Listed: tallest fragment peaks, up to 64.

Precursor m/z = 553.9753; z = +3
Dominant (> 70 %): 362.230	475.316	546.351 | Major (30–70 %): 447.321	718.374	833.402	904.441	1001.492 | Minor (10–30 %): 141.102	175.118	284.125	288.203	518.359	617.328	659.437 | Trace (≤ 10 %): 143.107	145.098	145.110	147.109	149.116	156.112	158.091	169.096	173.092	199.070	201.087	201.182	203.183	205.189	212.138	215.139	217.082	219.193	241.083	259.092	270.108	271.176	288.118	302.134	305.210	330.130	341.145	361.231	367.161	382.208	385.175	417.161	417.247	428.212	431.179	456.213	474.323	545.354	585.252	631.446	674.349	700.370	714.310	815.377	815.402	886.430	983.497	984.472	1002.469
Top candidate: (itraq8)-GIALPADTAEELR (near certain)
Modified residues: an iTRAQ 8-plex tag on the N-terminus | Calculated mass: 1658.9146 Da | Cleavages seen: 11 of 12 | Species: Felis catus | Observed mass: 1658.904 Da | Order not fixed by the main ion series: A9-E10
Ion assignments: b_3 = 546.351, b_2 = 475.316, b_1 = 362.230, y_9 = 1001.492, y_6 = 718.374, a_2 = 447.321, y_8 = 904.441, y_7 = 833.402, y_2 = 288.203, b_4 = 659.437, int PAD = 284.125, y_1 = 175.118, int PA-CO = 141.102, y_5 = 617.328, a_3 = 518.359, y_3 = 417.247, int PA = 169.096, int ADT-H2O = 270.108, y_1-NH3 = 158.091, a_4 = 631.446, y_2-NH3 = 271.176, y_8-H2O = 886.430, y_9-H2O = 983.497, int AE = 201.087, int TA = 173.092, int EE = 259.092, int TA-CO = 145.098, int PADT = 385.175, int AEE = 330.130, int ADT = 288.118, y_7-H2O = 815.377, int TAE = 302.134, y_6-H2O = 700.370, int DT-H2O = 199.070, int TAEE = 431.179, int DTAE = 417.161, int PADTAE = 585.252, int EE-H2O = 241.083, int DT = 217.082, y_9-NH3 = 984.472

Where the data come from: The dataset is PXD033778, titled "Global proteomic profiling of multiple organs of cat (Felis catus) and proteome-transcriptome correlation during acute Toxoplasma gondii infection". The material is from Felis catus. Experimental condition: time: 7 days post-infection. Digest: trypsin. MS instrument: TripleTOF 5600.